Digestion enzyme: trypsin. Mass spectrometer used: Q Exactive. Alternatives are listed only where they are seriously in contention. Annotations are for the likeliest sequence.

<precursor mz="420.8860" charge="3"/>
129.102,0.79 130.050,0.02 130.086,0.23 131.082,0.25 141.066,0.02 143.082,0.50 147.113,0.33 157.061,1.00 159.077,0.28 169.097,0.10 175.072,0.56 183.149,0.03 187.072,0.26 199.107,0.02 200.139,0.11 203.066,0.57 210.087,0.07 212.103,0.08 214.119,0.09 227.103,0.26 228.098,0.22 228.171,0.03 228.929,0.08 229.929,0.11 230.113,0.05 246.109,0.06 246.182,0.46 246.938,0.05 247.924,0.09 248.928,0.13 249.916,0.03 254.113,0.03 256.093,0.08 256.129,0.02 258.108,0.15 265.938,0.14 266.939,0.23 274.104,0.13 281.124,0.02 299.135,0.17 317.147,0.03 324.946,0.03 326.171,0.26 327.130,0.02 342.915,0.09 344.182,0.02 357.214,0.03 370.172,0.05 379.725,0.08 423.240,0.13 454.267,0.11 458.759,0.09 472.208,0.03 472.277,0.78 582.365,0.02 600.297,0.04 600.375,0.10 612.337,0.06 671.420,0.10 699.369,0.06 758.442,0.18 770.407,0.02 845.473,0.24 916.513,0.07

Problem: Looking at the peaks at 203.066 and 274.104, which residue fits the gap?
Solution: Between the peaks lies a gap of 71.038, matching alanine (A), for which the residue mass is 71.037.

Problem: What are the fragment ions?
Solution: 129.102 [y1-H2O+]; 130.086 [y1-NH3+]; 131.082 [internal AS-CO]; 141.066 [internal AS-H2O]; 143.082 [internal AA]; 147.113 [y1+]; 159.077 [internal AS]; 175.072 [a2+]; 187.072 [internal DA]; 199.107 [internal PE-CO]; 200.139 [internal AK]; 203.066 [b2+]; 212.103 [internal AAS-H2O]; 214.119 [internal AAA]; 227.103 [internal PE]; 228.171 [y2-H2O+]; 230.113 [internal AAS]; 246.109 [a3+]; 246.182 [y2+]; 256.093 [b3-H2O+]; 258.108 [internal DAA]; 274.104 [b3+]; 317.147 [internal AASS]; 326.171 [internal PEV]; 327.130 [b4-H2O+]; 357.214 [y3-H2O+]; 379.725 [y7++]; 423.240 [y8++]; 454.267 [y4-H2O+]; 458.759 [y9++]; 472.277 [y4+]; 582.365 [y5-H2O+]; 600.375 [y5+]; 758.442 [y7+]; 845.473 [y8+]; 916.513 [y9+]

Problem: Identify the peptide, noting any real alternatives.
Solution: {"SDAAASSAKPEVK": "99%"}

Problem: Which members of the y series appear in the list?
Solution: y1, y2, y4, y5, y7, y8 and y9.